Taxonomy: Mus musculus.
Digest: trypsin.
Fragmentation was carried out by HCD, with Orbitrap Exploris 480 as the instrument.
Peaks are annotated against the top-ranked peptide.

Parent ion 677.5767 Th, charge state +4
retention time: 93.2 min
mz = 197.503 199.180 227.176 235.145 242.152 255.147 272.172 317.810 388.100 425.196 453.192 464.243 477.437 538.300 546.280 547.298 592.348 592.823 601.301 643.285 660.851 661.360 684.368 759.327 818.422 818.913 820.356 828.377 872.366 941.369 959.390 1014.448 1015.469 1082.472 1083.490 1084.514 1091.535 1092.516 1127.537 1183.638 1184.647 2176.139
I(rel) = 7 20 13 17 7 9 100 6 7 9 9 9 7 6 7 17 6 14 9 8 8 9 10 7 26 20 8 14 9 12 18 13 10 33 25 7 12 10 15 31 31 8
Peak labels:
547.30,y5
684.37,y6
1183.64,y11
660.85,y12 2+
818.42,y15 2+
643.29,b6
872.37,b8
959.39,b9
941.37,b9-H2O
453.19,int(PSMH)
1184.65,y11 isotope
Best candidate: LGDHGYDNSLPSMHPFLAAHGPAFR
Confidence: 0.90
Explained intensity: 29% | Bonds covered: 8 of 24 | Protein's organism: Mus musculus | Measured neutral mass: 2706.278 Da | Residues the ladder does not order: L1-Y6, D7-N8, P11-M13, P15-A19, G21-R25